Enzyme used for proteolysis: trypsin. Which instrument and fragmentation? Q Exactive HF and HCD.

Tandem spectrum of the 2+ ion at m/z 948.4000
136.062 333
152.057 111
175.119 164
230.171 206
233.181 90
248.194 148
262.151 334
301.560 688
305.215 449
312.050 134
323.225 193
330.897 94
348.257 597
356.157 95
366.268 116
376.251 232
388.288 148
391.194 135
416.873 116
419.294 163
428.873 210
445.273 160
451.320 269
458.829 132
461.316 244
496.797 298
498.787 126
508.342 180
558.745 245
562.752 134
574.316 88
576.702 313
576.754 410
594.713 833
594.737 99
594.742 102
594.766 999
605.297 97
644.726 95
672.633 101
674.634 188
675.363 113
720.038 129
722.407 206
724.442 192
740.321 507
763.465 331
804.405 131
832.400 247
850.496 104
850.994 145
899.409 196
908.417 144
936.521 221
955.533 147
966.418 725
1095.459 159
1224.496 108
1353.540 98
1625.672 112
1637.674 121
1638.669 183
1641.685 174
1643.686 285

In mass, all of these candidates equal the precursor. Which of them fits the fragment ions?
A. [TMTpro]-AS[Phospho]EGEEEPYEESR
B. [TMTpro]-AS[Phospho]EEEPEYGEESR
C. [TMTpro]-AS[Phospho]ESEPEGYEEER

B, peptide [TMTpro]-AS[Phospho]EEEPEYGEESR.

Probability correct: 99%
Fragment assignments:
| m/z | ion |
|---|---|
| 966.418 | y8 |
| 348.257 | a1 |
| 740.321 | y6 |
| 305.215 | whole tag |
| 262.151 | y2 |
| 832.400 | b5-H3PO4 |
| 376.251 | b1 |
| 899.409 | precursor-H3PO4²⁺ |
| 175.119 | y1 |
| 445.273 | b2-H3PO4 |
| 1095.459 | y9 |
| 391.194 | y3 |
| 1224.496 | y10 |
| 1353.540 | y11 |
| 574.316 | b3-H3PO4 |